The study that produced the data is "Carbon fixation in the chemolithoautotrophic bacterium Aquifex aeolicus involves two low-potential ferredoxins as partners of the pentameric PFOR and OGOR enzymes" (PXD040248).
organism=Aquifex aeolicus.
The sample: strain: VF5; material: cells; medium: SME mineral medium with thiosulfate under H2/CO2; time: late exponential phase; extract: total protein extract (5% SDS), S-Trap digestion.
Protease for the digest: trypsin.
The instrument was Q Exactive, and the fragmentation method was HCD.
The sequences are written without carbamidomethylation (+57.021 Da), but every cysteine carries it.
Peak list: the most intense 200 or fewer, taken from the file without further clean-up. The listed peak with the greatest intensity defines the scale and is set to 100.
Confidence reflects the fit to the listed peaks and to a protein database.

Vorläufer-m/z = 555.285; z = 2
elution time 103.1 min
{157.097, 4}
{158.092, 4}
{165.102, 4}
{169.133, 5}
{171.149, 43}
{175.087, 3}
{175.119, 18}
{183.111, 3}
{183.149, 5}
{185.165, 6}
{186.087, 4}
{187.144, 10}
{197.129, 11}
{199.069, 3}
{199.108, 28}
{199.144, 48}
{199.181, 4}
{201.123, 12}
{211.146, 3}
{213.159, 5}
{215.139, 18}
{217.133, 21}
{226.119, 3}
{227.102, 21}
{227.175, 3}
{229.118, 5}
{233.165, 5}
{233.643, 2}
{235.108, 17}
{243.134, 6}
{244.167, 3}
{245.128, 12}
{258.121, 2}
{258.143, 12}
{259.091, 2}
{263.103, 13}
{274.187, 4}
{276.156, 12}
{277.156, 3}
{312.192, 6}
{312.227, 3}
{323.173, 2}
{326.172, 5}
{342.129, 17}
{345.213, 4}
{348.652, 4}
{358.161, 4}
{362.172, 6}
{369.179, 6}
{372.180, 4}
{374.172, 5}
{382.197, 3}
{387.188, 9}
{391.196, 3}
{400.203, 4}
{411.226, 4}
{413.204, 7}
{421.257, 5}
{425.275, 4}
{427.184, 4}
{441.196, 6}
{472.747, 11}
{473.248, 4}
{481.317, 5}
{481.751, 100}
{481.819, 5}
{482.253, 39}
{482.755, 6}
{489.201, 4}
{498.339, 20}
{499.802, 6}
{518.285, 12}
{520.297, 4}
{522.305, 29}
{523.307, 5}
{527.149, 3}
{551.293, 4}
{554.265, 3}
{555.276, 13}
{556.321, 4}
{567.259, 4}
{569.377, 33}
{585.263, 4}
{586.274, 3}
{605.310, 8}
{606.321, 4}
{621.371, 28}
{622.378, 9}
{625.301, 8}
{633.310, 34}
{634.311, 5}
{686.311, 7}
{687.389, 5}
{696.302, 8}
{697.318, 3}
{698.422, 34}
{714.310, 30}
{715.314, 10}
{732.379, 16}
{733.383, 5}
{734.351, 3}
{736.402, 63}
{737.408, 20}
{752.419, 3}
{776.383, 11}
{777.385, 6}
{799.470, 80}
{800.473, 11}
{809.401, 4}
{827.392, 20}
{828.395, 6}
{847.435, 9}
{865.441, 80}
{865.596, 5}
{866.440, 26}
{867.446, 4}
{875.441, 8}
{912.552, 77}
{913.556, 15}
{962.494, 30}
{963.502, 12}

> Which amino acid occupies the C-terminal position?
R (arginine).

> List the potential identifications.
#1 FPEDVTFVR 99%

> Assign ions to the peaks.
175.119 [y1 +R], 274.187 [y2 +V], 421.257 [y3 +F], 522.305 [y4 +T], 621.371 [y5 +V], 736.402 [y6 +D], 865.441 [y7 +E], 962.494 [y8 +P], 481.751 [y8^2], 245.128 [b2 +FP], 374.172 [b3 +E], 489.201 [b4 +D], 158.092 [y1-17], 847.435 [y7-18], 472.747 [y8-18^2], 217.133 [a2], 342.129 [internal PED], 441.196 [internal PEDV], 473.248 [y8-18^2+i], 482.253 [y8^2+i], 482.755 [y8^2+2i], 523.307 [y4+i], 622.378 [y5+i], 737.408 [y6+i], 866.440 [y7+i], 867.446 [y7+2i], 963.502 [y8+i]

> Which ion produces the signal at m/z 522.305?
The peak at m/z 522.305 is the ion y4, which here means the last 4 residues (TFVR), charge 1+.